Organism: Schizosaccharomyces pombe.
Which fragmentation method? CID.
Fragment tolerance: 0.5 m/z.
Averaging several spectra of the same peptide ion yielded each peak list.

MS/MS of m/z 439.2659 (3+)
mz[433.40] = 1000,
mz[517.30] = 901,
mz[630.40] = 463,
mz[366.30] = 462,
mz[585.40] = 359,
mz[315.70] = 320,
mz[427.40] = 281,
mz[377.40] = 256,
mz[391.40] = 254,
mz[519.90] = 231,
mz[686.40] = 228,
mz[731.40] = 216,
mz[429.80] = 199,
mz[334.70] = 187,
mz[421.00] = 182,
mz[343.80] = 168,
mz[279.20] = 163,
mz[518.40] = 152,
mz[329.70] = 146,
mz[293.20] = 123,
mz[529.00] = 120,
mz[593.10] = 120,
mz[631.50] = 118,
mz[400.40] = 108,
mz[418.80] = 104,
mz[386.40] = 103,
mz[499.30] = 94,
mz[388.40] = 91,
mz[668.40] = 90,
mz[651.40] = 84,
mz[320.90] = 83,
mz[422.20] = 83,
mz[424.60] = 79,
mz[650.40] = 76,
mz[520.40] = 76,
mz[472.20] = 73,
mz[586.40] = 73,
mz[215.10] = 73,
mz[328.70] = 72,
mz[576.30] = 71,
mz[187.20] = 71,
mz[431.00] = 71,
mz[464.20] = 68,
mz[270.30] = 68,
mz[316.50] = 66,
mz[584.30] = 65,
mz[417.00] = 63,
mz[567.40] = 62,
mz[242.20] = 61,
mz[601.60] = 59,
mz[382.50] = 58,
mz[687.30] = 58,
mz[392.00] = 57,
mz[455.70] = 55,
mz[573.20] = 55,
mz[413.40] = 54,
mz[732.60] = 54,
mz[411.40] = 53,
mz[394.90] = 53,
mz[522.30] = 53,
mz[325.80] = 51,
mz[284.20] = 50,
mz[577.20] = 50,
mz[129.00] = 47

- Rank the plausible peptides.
  LKETLTIEQLK
Reliability: 0.99
Runners-up: none in contention

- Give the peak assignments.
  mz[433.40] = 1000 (parent-H2O³⁺),
mz[517.30] = 901 (y4),
mz[630.40] = 463 (y5),
mz[366.30] = 462 (y6²⁺),
mz[585.40] = 359 (b5 or b10²⁺),
mz[315.70] = 320 (y5²⁺),
mz[427.40] = 281 (unassigned),
mz[377.40] = 256 (unassigned),
mz[391.40] = 254 (b7-H2O²⁺),
mz[519.90] = 231 (b9-H2O²⁺),
mz[686.40] = 228 (b6),
mz[731.40] = 216 (y6),
mz[429.80] = 199 (unassigned),
mz[334.70] = 187 (b6-H2O²⁺),
mz[421.00] = 182 (unassigned),
mz[343.80] = 168 (b6²⁺),
mz[279.20] = 163 (unassigned),
mz[518.40] = 152 (y4 iso1),
mz[329.70] = 146 (unassigned),
mz[293.20] = 123 (b5²⁺),
mz[529.00] = 120 (b9²⁺ or y9-H2O²⁺),
mz[593.10] = 120 (unassigned),
mz[631.50] = 118 (y5 iso1),
mz[400.40] = 108 (b7²⁺),
mz[418.80] = 104 (unassigned),
mz[386.40] = 103 (unassigned),
mz[499.30] = 94 (y4-H2O),
mz[388.40] = 91 (y3),
mz[668.40] = 90 (b6-H2O),
mz[651.40] = 84 (unassigned),
mz[320.90] = 83 (unassigned),
mz[422.20] = 83 (unassigned),
mz[424.60] = 79 (unassigned),
mz[650.40] = 76 (unassigned),
mz[520.40] = 76 (unassigned),
mz[472.20] = 73 (b4),
mz[586.40] = 73 (unassigned),
mz[215.10] = 73 (unassigned),
mz[328.70] = 72 (unassigned),
mz[576.30] = 71 (unassigned),
mz[187.20] = 71 (unassigned),
mz[431.00] = 71 (unassigned),
mz[464.20] = 68 (unassigned),
mz[270.30] = 68 (unassigned),
mz[316.50] = 66 (unassigned),
mz[584.30] = 65 (unassigned),
mz[417.00] = 63 (unassigned),
mz[567.40] = 62 (b5-H2O),
mz[242.20] = 61 (unassigned),
mz[601.60] = 59 (unassigned),
mz[382.50] = 58 (unassigned),
mz[687.30] = 58 (b6 iso1),
mz[392.00] = 57 (unassigned),
mz[455.70] = 55 (unassigned),
mz[573.20] = 55 (unassigned),
mz[413.40] = 54 (unassigned),
mz[732.60] = 54 (y6 iso1),
mz[411.40] = 53 (unassigned),
mz[394.90] = 53 (unassigned),
mz[522.30] = 53 (unassigned),
mz[325.80] = 51 (unassigned),
mz[284.20] = 50 (unassigned),
mz[577.20] = 50 (unassigned),
mz[129.00] = 47 (unassigned)

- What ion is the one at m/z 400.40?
  The peak at m/z 400.40 is b7²⁺: the first 7 residues (LKETLTI), charge 2+.

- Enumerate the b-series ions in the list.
  b4, b5, b6 and b7.

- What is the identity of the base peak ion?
  The annotation at m/z 433.40 is parent-H2O³⁺, which stands for the whole peptide after loss of water.